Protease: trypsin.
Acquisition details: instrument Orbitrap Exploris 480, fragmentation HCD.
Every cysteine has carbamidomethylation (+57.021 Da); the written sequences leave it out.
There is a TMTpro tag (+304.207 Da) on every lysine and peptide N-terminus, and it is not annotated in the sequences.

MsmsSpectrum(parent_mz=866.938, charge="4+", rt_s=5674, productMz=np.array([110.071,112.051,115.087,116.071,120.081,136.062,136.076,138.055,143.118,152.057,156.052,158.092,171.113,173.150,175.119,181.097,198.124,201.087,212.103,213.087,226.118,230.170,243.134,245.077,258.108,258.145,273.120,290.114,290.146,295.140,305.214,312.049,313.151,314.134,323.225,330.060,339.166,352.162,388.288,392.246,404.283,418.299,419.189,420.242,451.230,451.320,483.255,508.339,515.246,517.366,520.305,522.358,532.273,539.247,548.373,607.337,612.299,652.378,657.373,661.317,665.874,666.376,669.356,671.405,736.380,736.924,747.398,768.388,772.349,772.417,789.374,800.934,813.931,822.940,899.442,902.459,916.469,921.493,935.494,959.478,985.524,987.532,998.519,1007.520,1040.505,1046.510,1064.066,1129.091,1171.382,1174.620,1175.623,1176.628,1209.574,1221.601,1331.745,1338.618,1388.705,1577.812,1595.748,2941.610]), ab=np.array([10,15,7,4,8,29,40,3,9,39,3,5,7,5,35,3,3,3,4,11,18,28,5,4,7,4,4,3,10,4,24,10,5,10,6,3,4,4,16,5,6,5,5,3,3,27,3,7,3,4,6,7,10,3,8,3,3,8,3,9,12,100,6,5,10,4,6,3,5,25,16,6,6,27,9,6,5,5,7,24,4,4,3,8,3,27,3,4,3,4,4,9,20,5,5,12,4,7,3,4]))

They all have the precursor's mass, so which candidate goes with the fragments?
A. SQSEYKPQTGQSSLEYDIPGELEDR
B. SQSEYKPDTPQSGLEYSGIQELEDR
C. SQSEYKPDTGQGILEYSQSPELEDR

The answer is B.

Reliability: 0.99
Matched peaks:
imm. Y	136.076
int(GL-CO)	143.118
y1-NH3	158.092
int(GL)	171.113
y1	175.119
int(PQ-CO)	198.124
int(PD)	213.087
int(PQ)	226.118
int(LE)	243.134
int(ED)	245.077
int(QE)	258.108
int(SGL)	258.145
y2-NH3	273.120
y2	290.146
int(PQS-H2O)	295.140
cleaved tag	305.214
int(PQS)	313.151
int(PDT)	314.134
b1	392.246
y3	419.189
int(PQSGL)	483.255
y4-NH3	515.246
b2	520.305
y4	532.273
int(PDTPQ)	539.247
b3	607.337
int(PQSGLE)	612.299
b6-H2O²⁺	657.373
y5	661.317
b6²⁺	666.376
b4	736.380
y6-NH3	772.349
b8²⁺	772.417
y6	789.374
b9-H2O²⁺	813.931
b9²⁺	822.940
b5	899.442
y7	902.459
b11²⁺	935.494
y8	959.478
b13-H2O²⁺	998.519
b13²⁺	1007.520
y9	1046.510
b14²⁺	1064.066
y10	1209.574
b6	1331.745
y11	1338.618
y14	1595.748